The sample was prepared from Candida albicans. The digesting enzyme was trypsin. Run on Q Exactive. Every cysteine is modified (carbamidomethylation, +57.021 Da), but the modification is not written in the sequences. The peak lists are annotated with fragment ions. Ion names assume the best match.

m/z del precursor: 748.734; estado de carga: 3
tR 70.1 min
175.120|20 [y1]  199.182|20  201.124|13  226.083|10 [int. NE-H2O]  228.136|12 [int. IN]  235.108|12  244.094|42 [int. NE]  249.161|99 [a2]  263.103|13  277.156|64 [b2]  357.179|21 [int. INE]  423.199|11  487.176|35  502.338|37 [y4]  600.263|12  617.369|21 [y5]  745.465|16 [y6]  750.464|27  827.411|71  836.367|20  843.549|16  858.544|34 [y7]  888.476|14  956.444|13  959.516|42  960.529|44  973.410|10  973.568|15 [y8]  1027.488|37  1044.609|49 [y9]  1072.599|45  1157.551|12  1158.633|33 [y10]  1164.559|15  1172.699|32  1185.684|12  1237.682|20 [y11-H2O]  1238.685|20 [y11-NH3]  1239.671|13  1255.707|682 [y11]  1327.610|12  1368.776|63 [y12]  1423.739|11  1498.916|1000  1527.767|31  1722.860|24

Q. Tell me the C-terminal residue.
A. Arginine (R)

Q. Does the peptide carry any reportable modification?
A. Negative.

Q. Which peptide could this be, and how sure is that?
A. LYINENEIPNADLKDLITR, 0.99